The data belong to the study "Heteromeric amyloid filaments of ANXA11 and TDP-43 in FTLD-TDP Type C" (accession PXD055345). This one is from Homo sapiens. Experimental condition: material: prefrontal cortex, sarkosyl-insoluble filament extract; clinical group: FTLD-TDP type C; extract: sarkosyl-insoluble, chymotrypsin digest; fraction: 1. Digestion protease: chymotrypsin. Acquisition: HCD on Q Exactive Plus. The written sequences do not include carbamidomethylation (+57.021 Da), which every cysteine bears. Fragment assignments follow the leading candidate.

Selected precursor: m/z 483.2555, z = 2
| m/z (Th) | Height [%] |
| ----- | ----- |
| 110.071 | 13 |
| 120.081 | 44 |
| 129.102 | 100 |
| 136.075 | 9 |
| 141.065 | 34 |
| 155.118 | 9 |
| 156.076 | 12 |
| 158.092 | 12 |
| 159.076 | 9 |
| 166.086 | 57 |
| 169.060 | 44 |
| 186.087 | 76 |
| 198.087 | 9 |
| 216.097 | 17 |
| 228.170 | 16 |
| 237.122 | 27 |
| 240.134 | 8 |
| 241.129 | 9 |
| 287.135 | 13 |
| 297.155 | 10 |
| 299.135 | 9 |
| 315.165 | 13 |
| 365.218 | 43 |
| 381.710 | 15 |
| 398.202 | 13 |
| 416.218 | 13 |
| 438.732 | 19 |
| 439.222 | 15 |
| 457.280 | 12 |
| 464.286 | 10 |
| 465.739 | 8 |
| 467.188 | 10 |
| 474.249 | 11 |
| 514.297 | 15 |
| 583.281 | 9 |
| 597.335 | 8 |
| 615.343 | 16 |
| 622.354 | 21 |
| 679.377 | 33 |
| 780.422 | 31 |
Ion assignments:
mz,ion
166.09,y1 +F
237.12,y2 +A
365.22,y3 +K
464.29,y4 +V
622.35,y6 +GT
679.38,y7 +G
780.42,y8 +T
186.09,b2 +AN
287.14,b3 +T
381.71,y8-H2O²⁺
438.73,y9-H2O²⁺
439.22,y9-NH3²⁺
169.06,b2-NH3
583.28,b7-H2O
158.09,a2
474.25,prec-H2O²⁺
141.07,int. TG-H2O
159.08,int. TG
198.09,int. NT-H2O
216.10,int. NT
228.17,int. VK
315.17,int. GGTV
120.08,imm F
Plausible peptides:
  ANTGGTVKAF: 0.99
Modifications: none | Observed mass: 964.496 Da | Residues the ladder does not order: A1-N2, G5-T6